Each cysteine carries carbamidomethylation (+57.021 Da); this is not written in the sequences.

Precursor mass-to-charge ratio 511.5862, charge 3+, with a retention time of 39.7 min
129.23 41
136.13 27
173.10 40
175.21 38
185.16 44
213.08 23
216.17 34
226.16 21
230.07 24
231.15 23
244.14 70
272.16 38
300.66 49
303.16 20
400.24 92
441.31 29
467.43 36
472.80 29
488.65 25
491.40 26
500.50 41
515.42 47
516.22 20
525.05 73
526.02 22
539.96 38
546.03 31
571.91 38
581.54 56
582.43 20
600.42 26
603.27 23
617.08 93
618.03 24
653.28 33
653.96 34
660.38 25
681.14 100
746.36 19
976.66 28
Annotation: {"y1 +R": 175.21, "y7²⁺": 467.43, "y8²⁺ +D": 525.05, "y9²⁺ +I": 581.54, "y10²⁺ +A": 617.08, "y12²⁺ +GA": 681.14, "b1 +(carb)-E": 173.10, "b2 +G": 230.07, "b6": 600.42, "b6²⁺": 300.66, "y4²⁺ or y2-H2O": 272.16}
Best match: (carb)-EGAAIDDFKRPDR (probable, 90%)
Elemental formula: C64H101N21O23; Calculated mass: 1531.7379 Da; Mass error: -0.7 ppm; Intensity explained: 38%; Bonds covered: 7 of 12; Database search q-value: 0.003; Precursor neutral mass: 1531.737 Da

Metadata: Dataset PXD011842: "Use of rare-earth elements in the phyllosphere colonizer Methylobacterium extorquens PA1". The sample was prepared from Methylorubrum extorquens PA1. The proteins had been digested by trypsin. MS/MS on Orbitrap Fusion, fragmentation by HCD. Fragment m/z values are accurate only to about 0.5.